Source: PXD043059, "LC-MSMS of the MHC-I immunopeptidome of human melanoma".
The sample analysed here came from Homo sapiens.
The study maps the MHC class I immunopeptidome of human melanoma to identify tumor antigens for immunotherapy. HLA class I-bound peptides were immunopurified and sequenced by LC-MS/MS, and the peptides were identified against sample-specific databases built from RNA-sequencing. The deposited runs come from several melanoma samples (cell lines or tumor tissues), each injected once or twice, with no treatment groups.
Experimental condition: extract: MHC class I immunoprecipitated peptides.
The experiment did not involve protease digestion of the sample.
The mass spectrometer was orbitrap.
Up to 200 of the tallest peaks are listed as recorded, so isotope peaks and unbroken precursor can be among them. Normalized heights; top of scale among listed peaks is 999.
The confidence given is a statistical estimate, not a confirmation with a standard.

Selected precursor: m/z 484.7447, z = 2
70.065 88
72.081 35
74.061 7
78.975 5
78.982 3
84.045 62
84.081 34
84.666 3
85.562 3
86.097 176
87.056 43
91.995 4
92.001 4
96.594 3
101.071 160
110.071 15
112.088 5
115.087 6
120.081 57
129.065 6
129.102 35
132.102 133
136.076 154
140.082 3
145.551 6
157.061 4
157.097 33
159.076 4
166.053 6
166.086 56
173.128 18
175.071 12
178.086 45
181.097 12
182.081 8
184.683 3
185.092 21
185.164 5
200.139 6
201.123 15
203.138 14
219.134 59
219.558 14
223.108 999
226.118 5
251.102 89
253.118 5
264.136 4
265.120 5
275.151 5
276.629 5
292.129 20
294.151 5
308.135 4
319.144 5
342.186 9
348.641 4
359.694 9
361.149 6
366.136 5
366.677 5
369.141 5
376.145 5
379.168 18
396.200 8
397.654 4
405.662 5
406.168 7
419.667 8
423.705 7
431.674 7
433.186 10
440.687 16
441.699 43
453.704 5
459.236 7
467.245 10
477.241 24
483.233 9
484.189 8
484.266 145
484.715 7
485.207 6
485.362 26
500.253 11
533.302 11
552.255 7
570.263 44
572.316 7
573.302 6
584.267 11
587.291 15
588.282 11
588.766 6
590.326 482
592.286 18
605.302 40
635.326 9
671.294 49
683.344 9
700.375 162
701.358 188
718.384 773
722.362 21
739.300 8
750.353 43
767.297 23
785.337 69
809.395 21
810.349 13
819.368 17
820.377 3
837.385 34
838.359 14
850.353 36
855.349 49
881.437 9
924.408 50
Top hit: SYQGRASSL
How sure: 99%
PTMs: none
Molecular formula: C40H65N13O15
Error: +2.6 ppm
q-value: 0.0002
Order not fixed by the main ion series: S1-Y2, A6-S7
Fragment assignments: 84.045 (immonium Q-NH3) | 86.097 (immonium L/I) | 101.071 (immonium Q) | 112.088 (immonium R-NH3) | 132.102 (y1) | 136.076 (immonium Y) | 157.061 (int(SS-H2O)) | 159.076 (int(AS)) | 175.071 (int(SS)) | 201.123 (y2-H2O) | 219.134 (y2) | 223.108 (a2) | 251.102 (b2) | 264.136 (int(YQ-CO)) | 292.129 (int(YQ)) | 342.186 (int(QGR)) | 359.694 (y7²⁺) | 361.149 (b3-H2O) | 366.677 (b7-H2O²⁺) | 533.302 (y5) | 572.316 (y6-H2O) | 573.302 (y6-NH3) | 590.326 (y6) | 592.286 (b5) | 700.375 (y7-H2O) | 701.358 (y7-NH3) | 718.384 (y7) | 722.362 (a7) | 750.353 (b7) | 809.395 (a8) | 819.368 (b8-H2O) | 820.377 (b8-H2O+i) | 837.385 (b8)